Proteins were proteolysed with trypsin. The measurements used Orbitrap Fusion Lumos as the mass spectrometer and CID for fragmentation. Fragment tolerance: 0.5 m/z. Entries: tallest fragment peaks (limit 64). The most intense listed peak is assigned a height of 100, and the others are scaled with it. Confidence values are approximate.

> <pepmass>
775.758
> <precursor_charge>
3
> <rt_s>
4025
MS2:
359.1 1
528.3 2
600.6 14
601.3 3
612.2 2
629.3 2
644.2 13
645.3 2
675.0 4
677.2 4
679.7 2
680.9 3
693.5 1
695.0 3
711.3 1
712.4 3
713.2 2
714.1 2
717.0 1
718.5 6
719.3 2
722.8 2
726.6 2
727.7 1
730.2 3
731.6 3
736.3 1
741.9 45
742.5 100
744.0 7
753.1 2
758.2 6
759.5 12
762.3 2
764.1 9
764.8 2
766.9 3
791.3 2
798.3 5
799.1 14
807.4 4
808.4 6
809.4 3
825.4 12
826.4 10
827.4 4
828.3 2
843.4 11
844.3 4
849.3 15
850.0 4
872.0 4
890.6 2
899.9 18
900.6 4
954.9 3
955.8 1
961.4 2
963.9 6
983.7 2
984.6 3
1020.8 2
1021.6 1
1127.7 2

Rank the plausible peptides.
DGLNQTTIPVSPPSTTK[TMT6plex]PSR (prob. 0.99)

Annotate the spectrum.
y12++: 741.9
y15++: 899.9
y14++: 849.3
y9++: 600.6
y10++: 644.2
b8-H2O: 825.4
b8: 843.4
y6-H2O: 900.6
b8 M+1: 844.3
b7-H2O: 712.4
b6: 629.3
b5: 528.3

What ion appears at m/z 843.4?
The signal at m/z 843.4 corresponds to b8, namely the first 8 residues (DGLNQTTI), charge 1+.

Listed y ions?
y9, y10, y12, y14 and y15.